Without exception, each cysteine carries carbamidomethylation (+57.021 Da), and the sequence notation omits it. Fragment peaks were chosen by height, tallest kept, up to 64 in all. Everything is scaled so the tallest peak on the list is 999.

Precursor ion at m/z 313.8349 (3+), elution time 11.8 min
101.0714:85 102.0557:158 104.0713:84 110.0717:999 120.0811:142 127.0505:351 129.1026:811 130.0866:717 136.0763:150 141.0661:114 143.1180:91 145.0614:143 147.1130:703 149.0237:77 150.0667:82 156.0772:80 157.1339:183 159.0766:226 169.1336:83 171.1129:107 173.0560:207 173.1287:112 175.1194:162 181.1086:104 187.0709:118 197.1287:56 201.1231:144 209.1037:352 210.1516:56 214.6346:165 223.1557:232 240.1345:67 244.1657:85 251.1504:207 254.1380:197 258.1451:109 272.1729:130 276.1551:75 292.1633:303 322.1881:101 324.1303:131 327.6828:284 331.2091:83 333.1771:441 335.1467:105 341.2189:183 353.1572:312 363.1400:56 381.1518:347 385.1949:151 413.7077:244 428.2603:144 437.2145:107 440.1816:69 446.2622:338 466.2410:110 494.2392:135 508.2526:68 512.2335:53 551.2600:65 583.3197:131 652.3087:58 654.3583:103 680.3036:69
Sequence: LGDAHIGEK
Confidence in the match: 0.99
Modified residues: none | Elemental formula: C40H66N12O14 | Precursor error: +0.8 ppm | Share of listed intensity explained: 68% | Bonds covered: 8 of 8 | Neutral mass: 938.483 Da | Cleavage: one end was not made by the enzyme | Residues whose order the peaks leave open: none
Peak annotations:
101.0714 85 ?
102.0557 158 immonium E
104.0713 84 ?
110.0717 999 immonium H
120.0811 142 ?
127.0505 351 ?
129.1026 811 y1-H2O+
130.0866 717 y1-NH3+
136.0763 150 ?
141.0661 114 ?
143.1180 91 a2+
145.0614 143 internal-GD-CO
147.1130 703 y1+
149.0237 77 ?
150.0667 82 ?
156.0772 80 ?
157.1339 183 ?
159.0766 226 internal-DA-CO
169.1336 83 ?
171.1129 107 b2+
173.0560 207 internal-GD
173.1287 112 ?
175.1194 162 ?
181.1086 104 internal-AH-CO
187.0709 118 internal-DA
197.1287 56 ?
201.1231 144 ?
209.1037 352 internal-AH
210.1516 56 ?
214.6346 165 ?
223.1557 232 internal-HI-CO
240.1345 67 ?
244.1657 85 ?
251.1504 207 internal-HI
254.1380 197 ?
258.1451 109 a3+
272.1729 130 ?
276.1551 75 y2+
292.1633 303 y5++
322.1881 101 internal-AHI
324.1303 131 internal-DAH
327.6828 284 y6++
331.2091 83 ?
333.1771 441 y3+
335.1467 105 ?
341.2189 183 ?
353.1572 312 ?
363.1400 56 ?
381.1518 347 internal-GDAH
385.1949 151 y7++
413.7077 244 y8++
428.2603 144 ?
437.2145 107 internal-DAHI
440.1816 69 ?
446.2622 338 y4+
466.2410 110 a5+
494.2392 135 b5+
508.2526 68 ?
512.2335 53 ?
551.2600 65 ?
583.3197 131 y5+
652.3087 58 ?
654.3583 103 y6+
680.3036 69 ?

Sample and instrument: Proteolytic enzyme: trypsin. Run on Q Exactive HF, fragmented with HCD.